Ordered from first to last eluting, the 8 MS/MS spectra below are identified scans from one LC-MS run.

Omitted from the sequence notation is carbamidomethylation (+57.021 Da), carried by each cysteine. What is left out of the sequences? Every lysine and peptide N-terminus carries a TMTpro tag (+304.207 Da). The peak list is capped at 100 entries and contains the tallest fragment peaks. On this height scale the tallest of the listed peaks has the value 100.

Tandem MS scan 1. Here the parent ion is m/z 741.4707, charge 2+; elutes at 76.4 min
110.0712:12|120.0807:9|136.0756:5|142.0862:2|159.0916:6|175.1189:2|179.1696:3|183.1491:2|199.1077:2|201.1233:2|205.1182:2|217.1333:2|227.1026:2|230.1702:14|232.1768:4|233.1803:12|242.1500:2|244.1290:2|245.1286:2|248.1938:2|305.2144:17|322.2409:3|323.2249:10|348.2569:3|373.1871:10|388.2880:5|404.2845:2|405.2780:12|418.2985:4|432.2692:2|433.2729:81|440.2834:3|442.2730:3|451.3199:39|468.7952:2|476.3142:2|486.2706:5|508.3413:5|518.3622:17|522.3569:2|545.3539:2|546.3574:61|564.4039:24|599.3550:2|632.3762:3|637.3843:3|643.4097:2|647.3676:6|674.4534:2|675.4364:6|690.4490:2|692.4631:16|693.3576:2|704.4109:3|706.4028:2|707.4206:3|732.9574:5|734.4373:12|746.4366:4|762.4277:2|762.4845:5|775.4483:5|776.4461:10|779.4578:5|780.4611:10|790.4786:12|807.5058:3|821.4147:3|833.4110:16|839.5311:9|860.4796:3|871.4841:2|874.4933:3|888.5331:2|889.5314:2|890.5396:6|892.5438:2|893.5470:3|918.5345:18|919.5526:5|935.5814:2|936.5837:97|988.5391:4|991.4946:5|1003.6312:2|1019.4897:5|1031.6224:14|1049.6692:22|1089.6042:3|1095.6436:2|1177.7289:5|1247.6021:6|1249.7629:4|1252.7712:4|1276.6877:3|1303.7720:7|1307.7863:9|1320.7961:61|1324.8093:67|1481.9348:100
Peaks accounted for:
* 120.0807 = imm F
* 217.1333 = PF-CO internal
* 242.1500 = QL internal
* 245.1286 = PF internal
* 305.2144 = whole tag
* 373.1871 = PFQ internal
* 405.2780 = a1
* 433.2729 = b1
* 451.3199 = y1
* 468.7952 = y5^2
* 486.2706 = LPFQ internal
* 518.3622 = a2
* 546.3574 = b2
* 564.4039 = y2
* 643.4097 = b3
* 674.4534 = y3-H2O
* 675.4364 = y3-NH3
* 692.4631 = y3
* 732.9574 = parent-NH3^2
* 762.4845 = a4
* 790.4786 = b4
* 839.5311 = y4
* 890.5396 = a5
* 918.5345 = b5
* 919.5526 = y5-NH3
* 936.5837 = y5
* 1003.6312 = a6
* 1031.6224 = b6
* 1049.6692 = y6
* 1481.9348 = parent
Best candidate: QLPFQLK
Estimated probability: 99%
Modifications: only the fixed ones; Molecular formula: C58[13C]14H118N12[15N]4O16

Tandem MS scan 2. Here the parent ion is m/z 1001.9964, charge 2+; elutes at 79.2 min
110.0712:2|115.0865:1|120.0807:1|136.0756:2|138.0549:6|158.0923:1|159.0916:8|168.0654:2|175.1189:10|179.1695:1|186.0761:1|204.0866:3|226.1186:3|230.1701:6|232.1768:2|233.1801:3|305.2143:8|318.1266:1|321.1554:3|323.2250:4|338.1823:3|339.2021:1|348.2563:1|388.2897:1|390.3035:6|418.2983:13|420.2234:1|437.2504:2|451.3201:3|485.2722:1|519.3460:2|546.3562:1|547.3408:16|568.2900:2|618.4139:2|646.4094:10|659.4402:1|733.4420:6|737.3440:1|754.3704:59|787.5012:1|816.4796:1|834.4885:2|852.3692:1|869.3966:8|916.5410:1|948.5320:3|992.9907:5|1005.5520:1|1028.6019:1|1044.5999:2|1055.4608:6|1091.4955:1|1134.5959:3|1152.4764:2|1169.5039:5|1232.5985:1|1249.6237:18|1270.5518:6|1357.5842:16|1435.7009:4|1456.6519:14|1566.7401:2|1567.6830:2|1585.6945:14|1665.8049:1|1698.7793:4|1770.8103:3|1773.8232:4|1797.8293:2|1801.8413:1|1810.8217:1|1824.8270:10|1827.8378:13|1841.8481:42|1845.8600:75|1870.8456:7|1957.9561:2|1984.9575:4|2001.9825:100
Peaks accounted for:
* 136.0756 = imm Y
* 158.0923 = y1-NH3
* 159.0916 = imm W
* 175.1189 = y1
* 305.2143 = whole tag
* 318.1266 = WM internal
* 321.1554 = y2-NH3
* 338.1823 = y2
* 390.3035 = a1
* 418.2983 = b1
* 420.2234 = y3-NH3
* 437.2504 = y3
* 519.3460 = a2
* 547.3408 = b2
* 568.2900 = y4
* 618.4139 = a3
* 646.4094 = b3
* 733.4420 = b4
* 737.3440 = y5-NH3
* 754.3704 = y5
* 816.4796 = b5-H2O
* 834.4885 = b5
* 852.3692 = y6-NH3
* 869.3966 = y6
* 948.5320 = b6
* 992.9907 = parent-H2O^2
* 1005.5520 = b7
* 1055.4608 = y8
* 1134.5959 = b8
* 1152.4764 = y9-NH3
* 1169.5039 = y9
* 1232.5985 = b9-NH3
* 1249.6237 = b9
* 1270.5518 = y10
* 1357.5842 = y11
* 1435.7009 = b10
* 1456.6519 = y12
* 1566.7401 = b11
* 1567.6830 = y13-H2O
* 1585.6945 = y13
* 1665.8049 = b12
Best candidate: LEVSTNGEDWMVYR
Estimated probability: 99%
Modifications: only the fixed ones; Molecular formula: C82[13C]7H136N20[15N]2O28S

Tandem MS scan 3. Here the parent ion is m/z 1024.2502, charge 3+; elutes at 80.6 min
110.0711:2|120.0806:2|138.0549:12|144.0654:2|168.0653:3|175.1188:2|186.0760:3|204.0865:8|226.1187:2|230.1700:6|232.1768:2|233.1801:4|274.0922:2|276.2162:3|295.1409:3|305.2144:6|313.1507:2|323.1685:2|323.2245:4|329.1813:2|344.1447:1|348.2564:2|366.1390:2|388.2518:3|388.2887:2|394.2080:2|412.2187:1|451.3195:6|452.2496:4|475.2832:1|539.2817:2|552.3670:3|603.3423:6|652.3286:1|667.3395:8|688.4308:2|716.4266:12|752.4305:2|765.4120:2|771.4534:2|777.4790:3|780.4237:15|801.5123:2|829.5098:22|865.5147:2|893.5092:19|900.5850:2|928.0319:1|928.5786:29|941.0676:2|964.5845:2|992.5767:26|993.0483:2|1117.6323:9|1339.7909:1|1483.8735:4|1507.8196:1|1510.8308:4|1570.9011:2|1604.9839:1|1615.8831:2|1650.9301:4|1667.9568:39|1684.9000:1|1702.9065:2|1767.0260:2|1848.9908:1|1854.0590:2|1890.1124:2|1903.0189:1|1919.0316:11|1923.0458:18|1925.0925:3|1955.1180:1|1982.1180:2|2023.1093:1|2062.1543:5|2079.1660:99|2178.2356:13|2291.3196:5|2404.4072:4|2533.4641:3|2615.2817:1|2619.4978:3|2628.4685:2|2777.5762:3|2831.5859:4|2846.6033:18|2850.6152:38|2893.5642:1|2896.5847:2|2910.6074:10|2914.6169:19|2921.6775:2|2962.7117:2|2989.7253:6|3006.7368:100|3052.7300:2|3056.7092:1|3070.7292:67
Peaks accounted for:
* 226.1187 = PGA internal
* 305.2144 = whole tag
* 313.1507 = PGAS internal
* 329.1813 = SQL internal
* 412.2187 = PGASV internal
* 451.3195 = y1
* 452.2496 = b1
* 475.2832 = b2-CH4SO
* 539.2817 = b2
* 552.3670 = y2
* 603.3423 = b3-CH4SO
* 667.3395 = b3
* 716.4266 = b4-CH4SO
* 752.4305 = a4
* 777.4790 = y4
* 780.4237 = b4
* 829.5098 = b5-CH4SO
* 865.5147 = a5
* 893.5092 = b5
* 928.5786 = b6-CH4SO
* 964.5845 = a6
* 992.5767 = b6
* 1117.6323 = y7
* 1339.7909 = b11-CH4SO
* 1483.8735 = y10
* 1570.9011 = y11
* 1650.9301 = y12-NH3
* 1667.9568 = y12
* 1767.0260 = y13
* 1854.0590 = y14
* 1890.1124 = b16-CH4SO
* 1925.0925 = y15
* 1982.1180 = y16
* 2062.1543 = y17-NH3
* 2079.1660 = y17
* 2178.2356 = y18
* 2291.3196 = y19
* 2404.4072 = y20
* 2619.4978 = y22
* 3070.7292 = parent
Best candidate: M[+15.9949]SQLLVPGASVPSPLRPWGPQTK
Estimated probability: 99%
Modifications: oxidation on M1; Molecular formula: C127[13C]14H230N32[15N]4O37S

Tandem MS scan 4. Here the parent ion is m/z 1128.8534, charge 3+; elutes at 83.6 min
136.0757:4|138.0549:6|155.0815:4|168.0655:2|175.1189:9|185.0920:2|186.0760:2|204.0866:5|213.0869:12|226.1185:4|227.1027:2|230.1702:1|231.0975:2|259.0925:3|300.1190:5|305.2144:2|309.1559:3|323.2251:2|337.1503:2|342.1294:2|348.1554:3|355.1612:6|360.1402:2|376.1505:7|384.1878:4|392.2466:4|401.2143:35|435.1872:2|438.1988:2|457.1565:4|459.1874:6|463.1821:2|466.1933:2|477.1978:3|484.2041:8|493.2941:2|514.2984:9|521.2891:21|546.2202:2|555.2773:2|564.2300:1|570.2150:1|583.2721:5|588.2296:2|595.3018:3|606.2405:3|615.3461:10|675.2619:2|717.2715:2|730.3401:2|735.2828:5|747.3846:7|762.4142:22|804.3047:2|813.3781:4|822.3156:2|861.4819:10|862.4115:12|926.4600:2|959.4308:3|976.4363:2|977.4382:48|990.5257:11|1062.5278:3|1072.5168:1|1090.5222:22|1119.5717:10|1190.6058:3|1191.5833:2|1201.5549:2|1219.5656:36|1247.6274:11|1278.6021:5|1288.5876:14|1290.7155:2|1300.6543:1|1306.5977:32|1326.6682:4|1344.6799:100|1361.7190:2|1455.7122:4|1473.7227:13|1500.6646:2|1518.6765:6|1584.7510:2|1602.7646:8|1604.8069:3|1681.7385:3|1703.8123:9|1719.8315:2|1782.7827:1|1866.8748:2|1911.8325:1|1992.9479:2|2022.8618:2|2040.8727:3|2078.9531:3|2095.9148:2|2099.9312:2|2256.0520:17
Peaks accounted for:
* 136.0757 = imm Y
* 155.0815 = PG internal
* 175.1189 = y1
* 185.0920 = SP internal
* 213.0869 = PD internal
* 226.1185 = PGA internal
* 227.1027 = EP internal
* 231.0975 = TE internal
* 259.0925 = EE internal
* 300.1190 = SPD internal
* 305.2144 = whole tag
* 342.1294 = PED internal
* 355.1612 = EPGA internal
* 360.1402 = TEE internal
* 376.1505 = PDY internal
* 384.1878 = y3-NH3
* 392.2466 = b1
* 401.2143 = y3
* 457.1565 = PEDD internal
* 463.1821 = SPDY internal
* 477.1978 = PDYT internal
* 484.2041 = PGAEE internal
* 493.2941 = a2
* 514.2984 = y4
* 521.2891 = b2
* 583.2721 = PGAEEV internal
* 606.2405 = PDYTE internal
* 615.3461 = y5
* 735.2828 = PDYTEE internal
* 747.3846 = b4
* 762.4142 = y6
* 861.4819 = y7
* 862.4115 = b5
* 959.4308 = b6-H2O
* 977.4382 = b6
* 990.5257 = y8
* 1062.5278 = a7
* 1072.5168 = b7-H2O
* 1090.5222 = b7
* 1119.5717 = y9
* 1190.6058 = y10
* 1201.5549 = b8-H2O
* 1219.5656 = b8
* 1247.6274 = y11
* 1278.6021 = a9
* 1288.5876 = b9-H2O
* 1306.5977 = b9
* 1326.6682 = y12-H2O
* 1344.6799 = y12
* 1455.7122 = y13-H2O
* 1473.7227 = y13
* 1500.6646 = b11-H2O
* 1518.6765 = b11
* 1584.7510 = y14-H2O
* 1602.7646 = y14
* 1681.7385 = b12
* 1703.8123 = y15
* 1782.7827 = b13
* 1866.8748 = y16
* 1911.8325 = b14
* 2022.8618 = b15-H2O
* 2040.8727 = b15
* 2078.9531 = y18
Best candidate: SEPEDDIESPDYTEEPGAEEVFTLPER
Estimated probability: 99%
Modifications: only the fixed ones; Molecular formula: C140[13C]7H219N31[15N]2O58

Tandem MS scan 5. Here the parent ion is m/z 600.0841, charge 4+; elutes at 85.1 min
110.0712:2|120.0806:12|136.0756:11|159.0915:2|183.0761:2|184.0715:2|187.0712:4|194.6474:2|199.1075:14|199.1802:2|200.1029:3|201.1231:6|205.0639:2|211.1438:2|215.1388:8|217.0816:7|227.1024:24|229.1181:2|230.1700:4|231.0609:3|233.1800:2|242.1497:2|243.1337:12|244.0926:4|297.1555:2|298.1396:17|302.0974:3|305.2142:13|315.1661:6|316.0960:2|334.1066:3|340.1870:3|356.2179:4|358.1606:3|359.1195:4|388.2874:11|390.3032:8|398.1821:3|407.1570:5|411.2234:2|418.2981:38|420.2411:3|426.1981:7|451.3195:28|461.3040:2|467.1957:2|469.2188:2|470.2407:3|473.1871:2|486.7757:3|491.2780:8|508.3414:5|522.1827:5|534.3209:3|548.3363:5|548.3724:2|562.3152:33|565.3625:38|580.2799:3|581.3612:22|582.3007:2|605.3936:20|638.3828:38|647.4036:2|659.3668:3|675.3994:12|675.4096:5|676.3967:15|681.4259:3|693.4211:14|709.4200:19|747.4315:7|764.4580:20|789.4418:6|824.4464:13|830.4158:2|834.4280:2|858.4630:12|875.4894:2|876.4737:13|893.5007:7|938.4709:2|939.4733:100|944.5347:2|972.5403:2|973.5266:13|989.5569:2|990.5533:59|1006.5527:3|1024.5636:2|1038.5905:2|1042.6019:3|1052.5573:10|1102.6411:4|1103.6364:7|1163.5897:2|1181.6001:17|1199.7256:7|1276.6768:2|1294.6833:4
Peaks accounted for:
* 136.0756 = imm Y
* 187.0712 = AD internal
* 199.1075 = PE-CO internal
* 200.1029 = AQ internal
* 201.1231 = DI-CO internal
* 211.1438 = LP internal
* 215.1388 = IE-CO internal
* 227.1024 = PE internal
* 229.1181 = DI internal
* 231.0609 = DD internal
* 243.1337 = IE internal
* 244.0926 = GAD internal
* 298.1396 = PEA internal
* 302.0974 = ADD internal
* 305.2142 = whole tag
* 340.1870 = LPE internal
* 356.2179 = IEL internal
* 358.1606 = DIE internal
* 359.1195 = GADD internal
* 390.3032 = a1
* 407.1570 = YGAD internal
* 411.2234 = LPEA internal
* 418.2981 = b1
* 426.1981 = PEAQ internal
* 451.3195 = y1
* 473.1871 = DDIE internal
* 486.7757 = y6-H2O^2
* 548.3363 = y2-NH3
* 565.3625 = y2
* 581.3612 = b2
* 638.3828 = b3
* 675.4096 = y3-H2O
* 676.3967 = y3-NH3
* 681.4259 = a4
* 693.4211 = y3
* 709.4200 = b4
* 747.4315 = y4-NH3
* 764.4580 = y4
* 824.4464 = b5
* 875.4894 = y5-H2O
* 876.4737 = y5-NH3
* 893.5007 = y5
* 939.4733 = b6
* 972.5403 = y6-H2O
* 973.5266 = y6-NH3
* 990.5533 = y6
* 1024.5636 = a7
* 1052.5573 = b7
* 1103.6364 = y7
* 1163.5897 = b8-H2O
* 1181.6001 = b8
* 1276.6768 = b9-H2O
* 1294.6833 = b9
Best candidate: IYGADDIELLPEAQNK
Estimated probability: 99%
Modifications: only the fixed ones; Molecular formula: C95[13C]14H175N21[15N]4O34

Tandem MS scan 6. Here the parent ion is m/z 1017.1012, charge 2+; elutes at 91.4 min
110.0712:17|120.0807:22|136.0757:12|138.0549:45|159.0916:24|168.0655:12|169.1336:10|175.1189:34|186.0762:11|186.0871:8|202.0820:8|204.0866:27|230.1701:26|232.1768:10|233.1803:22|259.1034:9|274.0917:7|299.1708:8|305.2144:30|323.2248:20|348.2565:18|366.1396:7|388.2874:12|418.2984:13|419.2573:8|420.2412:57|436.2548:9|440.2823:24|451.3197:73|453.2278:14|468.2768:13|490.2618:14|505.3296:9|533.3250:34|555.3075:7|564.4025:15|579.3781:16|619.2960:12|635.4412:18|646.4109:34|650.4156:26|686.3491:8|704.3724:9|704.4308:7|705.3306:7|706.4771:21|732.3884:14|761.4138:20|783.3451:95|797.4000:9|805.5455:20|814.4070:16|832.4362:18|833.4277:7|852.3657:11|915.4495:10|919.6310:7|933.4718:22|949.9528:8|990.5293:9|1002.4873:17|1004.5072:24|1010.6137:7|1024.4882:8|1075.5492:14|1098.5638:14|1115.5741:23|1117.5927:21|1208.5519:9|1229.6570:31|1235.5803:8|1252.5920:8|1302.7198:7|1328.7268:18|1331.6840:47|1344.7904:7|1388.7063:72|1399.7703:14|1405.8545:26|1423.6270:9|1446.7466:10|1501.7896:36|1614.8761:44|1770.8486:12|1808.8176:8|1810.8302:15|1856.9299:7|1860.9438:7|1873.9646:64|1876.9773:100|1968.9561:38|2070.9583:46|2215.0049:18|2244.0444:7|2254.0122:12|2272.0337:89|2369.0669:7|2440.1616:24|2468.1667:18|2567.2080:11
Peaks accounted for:
* 136.0757 = imm Y
* 305.2144 = whole tag
* 440.2823 = a1
* 451.3197 = y1
* 468.2768 = b1
* 555.3075 = b2
* 564.4025 = y2
* 635.4412 = y3
* 686.3491 = b3
* 706.4771 = y4
* 805.5455 = y5
* 814.4070 = b4
* 915.4495 = b5
* 1002.4873 = b6
* 1115.5741 = b7
Best candidate: YSMQTSLIVAALK
Estimated probability: 90%
Modifications: only the fixed ones; Molecular formula: C80[13C]14H159N17[15N]4O25S

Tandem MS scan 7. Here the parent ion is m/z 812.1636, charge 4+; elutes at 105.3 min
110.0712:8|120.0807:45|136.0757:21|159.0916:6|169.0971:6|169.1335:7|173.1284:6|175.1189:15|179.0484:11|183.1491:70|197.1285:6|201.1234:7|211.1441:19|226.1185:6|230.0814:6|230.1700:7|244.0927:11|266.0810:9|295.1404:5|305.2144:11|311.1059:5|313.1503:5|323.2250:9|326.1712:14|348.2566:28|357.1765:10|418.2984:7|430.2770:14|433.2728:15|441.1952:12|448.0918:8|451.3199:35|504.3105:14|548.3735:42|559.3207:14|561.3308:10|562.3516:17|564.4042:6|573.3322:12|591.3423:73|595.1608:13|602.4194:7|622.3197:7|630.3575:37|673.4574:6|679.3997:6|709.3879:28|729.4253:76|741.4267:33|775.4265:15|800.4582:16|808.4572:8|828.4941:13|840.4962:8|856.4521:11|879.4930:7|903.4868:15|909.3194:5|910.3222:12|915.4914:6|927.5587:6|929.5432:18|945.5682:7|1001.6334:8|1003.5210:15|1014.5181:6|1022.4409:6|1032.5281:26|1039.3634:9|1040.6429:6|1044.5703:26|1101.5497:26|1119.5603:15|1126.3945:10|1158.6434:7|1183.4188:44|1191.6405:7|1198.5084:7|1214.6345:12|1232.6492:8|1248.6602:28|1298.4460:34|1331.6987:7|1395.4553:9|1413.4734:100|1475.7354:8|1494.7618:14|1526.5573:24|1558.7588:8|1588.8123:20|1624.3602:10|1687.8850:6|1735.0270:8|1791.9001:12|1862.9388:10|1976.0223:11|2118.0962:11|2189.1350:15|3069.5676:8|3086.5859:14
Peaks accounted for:
* 120.0807 = imm F
* 136.0757 = imm Y
* 175.1189 = y1
* 295.1404 = PSQ-H2O internal
* 305.2144 = whole tag
* 313.1503 = PSQ internal
* 357.1765 = IDQ internal
* 430.2770 = y4
* 433.2728 = b1
* 504.3105 = b2
* 559.3207 = y5
* 573.3322 = b3-H2O
* 591.3423 = b3
* 630.3575 = y6
* 729.4253 = y7
* 775.4265 = b5
* 828.4941 = y8
* 903.4868 = b6
* 929.5432 = y9
* 1014.5181 = b7-H2O
* 1032.5281 = b7
* 1044.5703 = y10
* 1101.5497 = b8-H2O
* 1119.5603 = b8
* 1191.6405 = y11
* 1214.6345 = b9-H2O
* 1232.6492 = b9
* 1248.6602 = y12
* 1331.6987 = y13-CH4SO
* 1475.7354 = b11
* 1494.7618 = y14-CH4SO
* 1558.7588 = y14
* 1588.8123 = b12
* 1687.8850 = b13
Best candidate: QASPSQESIDQLVYM[+15.9949]GFDTVVAEAALR
Estimated probability: 99%
Modifications: oxidation on M15; Molecular formula: C135[13C]7H226N34[15N]2O48S

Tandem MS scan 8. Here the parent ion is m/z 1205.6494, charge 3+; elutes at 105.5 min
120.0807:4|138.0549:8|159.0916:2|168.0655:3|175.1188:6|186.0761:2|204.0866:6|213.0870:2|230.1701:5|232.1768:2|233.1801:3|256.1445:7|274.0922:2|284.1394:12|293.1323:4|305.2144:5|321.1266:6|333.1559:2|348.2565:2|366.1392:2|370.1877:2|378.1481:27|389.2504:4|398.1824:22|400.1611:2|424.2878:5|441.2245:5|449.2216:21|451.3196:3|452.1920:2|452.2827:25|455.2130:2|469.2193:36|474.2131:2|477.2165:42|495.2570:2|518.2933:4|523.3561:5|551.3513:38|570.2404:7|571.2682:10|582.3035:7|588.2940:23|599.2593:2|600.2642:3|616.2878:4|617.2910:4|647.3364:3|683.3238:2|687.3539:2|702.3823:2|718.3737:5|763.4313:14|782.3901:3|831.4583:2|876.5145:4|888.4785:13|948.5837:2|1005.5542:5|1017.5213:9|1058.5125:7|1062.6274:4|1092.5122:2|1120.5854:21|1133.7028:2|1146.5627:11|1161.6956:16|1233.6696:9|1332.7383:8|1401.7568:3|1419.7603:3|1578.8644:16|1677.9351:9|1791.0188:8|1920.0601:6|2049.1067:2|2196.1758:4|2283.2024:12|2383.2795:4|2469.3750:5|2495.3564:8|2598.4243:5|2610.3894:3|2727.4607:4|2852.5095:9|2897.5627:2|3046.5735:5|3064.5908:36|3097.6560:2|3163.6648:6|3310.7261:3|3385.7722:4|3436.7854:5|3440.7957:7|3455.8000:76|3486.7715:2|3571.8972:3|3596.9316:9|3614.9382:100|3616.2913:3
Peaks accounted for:
* 120.0807 = imm F
* 175.1188 = y1
* 305.2144 = whole tag
* 389.2504 = y3
* 424.2878 = a1
* 452.2827 = b1
* 455.2130 = PDLE internal
* 518.2933 = y4
* 523.3561 = a2
* 551.3513 = b2
* 570.2404 = PDLED internal
* 647.3364 = y5
* 683.3238 = PDLEDI internal
* 718.3737 = y6
* 763.4313 = b4
* 831.4583 = y7
* 876.5145 = b5
* 888.4785 = y8
* 1005.5542 = b6
* 1017.5213 = y9
* 1120.5854 = b7
* 1146.5627 = y10
* 1233.6696 = b8
* 1332.7383 = b9
* 1401.7568 = b10-H2O
* 1419.7603 = b10
* 1578.8644 = y11
* 1677.9351 = y12
* 1791.0188 = y13
* 1920.0601 = y14
* 2049.1067 = y15
* 2196.1758 = y16
* 2283.2024 = y17
* 2469.3750 = b16
* 2495.3564 = y19
* 2598.4243 = b17
* 2610.3894 = y20
* 2727.4607 = b18
* 2852.5095 = y22
* 2897.5627 = b20
* 3046.5735 = y24-H2O
* 3064.5908 = y24
* 3097.6560 = b22
* 3163.6648 = y25
* 3310.7261 = b24-NH3
* 3440.7957 = b25
* 3614.9382 = parent
Best candidate: FVPDLEDIVSFEELVKEEGLAEETLR
Estimated probability: 99%
Modifications: only the fixed ones; Molecular formula: C151[13C]14H262N32[15N]4O53

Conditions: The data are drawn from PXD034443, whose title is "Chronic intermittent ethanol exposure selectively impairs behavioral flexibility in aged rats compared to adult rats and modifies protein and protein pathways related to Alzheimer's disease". Species of origin: Rattus norvegicus. Conditions of this sample: material: hippocampus; time: aged (70 weeks old at start); tmt mix: ethanol gavage and water gavage rats; fraction: 21. The proteins had been digested by trypsin. Run on Q Exactive HF.